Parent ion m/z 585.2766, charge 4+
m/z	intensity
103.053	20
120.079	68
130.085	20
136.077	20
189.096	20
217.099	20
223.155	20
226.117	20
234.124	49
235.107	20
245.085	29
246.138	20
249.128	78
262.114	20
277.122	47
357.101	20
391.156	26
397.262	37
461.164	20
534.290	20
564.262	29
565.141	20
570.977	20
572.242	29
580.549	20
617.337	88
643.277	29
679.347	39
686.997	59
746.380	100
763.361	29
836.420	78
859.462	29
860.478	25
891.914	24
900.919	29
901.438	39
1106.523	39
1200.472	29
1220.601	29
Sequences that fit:
1) NFEFESEVHISC[+57.0215]IEGYHLK (prob. 99%)
Formula: C105H152N26O33S
Calculated mass: 2337.0736 Da
Precursor mass error: +1.6 ppm
Share of listed intensity explained: 46%
Backbone bonds with an ion: 9 of 18
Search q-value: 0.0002
Annotation:
ion	m/z
y6	746.380
y5	617.337
y14^2+	836.420
imm. F	120.079
a2	234.124
y9	1106.523
y3	397.262
y7	859.462
y15^2+	900.919
b3	391.156
y15-H2O^2+	891.914
y1-NH3	130.085
imm. Y	136.077
b2	262.114

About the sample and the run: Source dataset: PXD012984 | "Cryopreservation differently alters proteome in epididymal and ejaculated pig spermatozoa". The sample under study is from Sus scrofa domesticus. Sample details: material: spermatozoa. The protease used was trypsin. Instrument used: TripleTOF 5600.